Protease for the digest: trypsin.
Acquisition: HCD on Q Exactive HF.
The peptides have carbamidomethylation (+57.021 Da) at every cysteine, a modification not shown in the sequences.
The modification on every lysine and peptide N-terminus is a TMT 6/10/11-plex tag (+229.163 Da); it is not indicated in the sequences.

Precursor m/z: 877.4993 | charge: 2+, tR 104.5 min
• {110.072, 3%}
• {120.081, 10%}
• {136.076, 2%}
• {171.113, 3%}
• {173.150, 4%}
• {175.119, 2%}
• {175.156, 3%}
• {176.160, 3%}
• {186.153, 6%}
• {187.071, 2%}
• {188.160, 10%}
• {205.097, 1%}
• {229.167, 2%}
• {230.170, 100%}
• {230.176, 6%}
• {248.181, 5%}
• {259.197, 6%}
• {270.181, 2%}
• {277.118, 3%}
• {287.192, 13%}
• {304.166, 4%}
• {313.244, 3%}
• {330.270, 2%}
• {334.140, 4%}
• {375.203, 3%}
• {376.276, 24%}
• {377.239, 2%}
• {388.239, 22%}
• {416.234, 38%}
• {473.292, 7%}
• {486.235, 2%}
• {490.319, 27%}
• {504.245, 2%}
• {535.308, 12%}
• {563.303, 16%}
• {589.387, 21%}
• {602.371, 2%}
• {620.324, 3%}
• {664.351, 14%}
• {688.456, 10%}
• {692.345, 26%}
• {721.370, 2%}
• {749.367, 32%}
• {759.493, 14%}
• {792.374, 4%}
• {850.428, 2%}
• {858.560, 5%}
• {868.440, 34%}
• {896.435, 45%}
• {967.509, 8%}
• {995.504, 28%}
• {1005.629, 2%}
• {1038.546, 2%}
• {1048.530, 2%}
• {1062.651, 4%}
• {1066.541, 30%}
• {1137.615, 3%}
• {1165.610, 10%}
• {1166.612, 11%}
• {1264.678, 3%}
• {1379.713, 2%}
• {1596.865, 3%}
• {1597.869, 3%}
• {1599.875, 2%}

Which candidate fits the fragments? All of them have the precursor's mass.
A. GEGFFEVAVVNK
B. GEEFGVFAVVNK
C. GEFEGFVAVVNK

Result: C, GEFEGFVAVVNK. b and y ions that find a matching peak: 14 for A, 15 for B and 18 for C.

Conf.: firm, 99%
Peaks accounted for: {"120.081": "F immonium", "171.113": "internal-VA", "187.071": "internal-EG", "205.097": "internal-GF", "230.170": "tag ion", "259.197": "a1", "270.181": "internal-VAV", "277.118": "internal-EF", "287.192": "b1", "304.166": "internal-GFV", "334.140": "internal-FEG", "375.203": "internal-GFVA", "376.276": "y1", "388.239": "a2", "416.234": "b2", "473.292": "y2-17", "490.319": "y2", "535.308": "a3", "563.303": "b3", "589.387": "y3", "664.351": "a4", "688.456": "y4", "692.345": "b4", "721.370": "a5", "749.367": "b5", "759.493": "y5", "858.560": "y6", "868.440": "a6", "896.435": "b6", "967.509": "a7", "995.504": "b7", "1005.629": "y7", "1038.546": "a8", "1048.530": "b8-18", "1062.651": "y8", "1066.541": "b8", "1137.615": "a9", "1165.610": "b9", "1166.612": "b9 M+1", "1264.678": "b10"}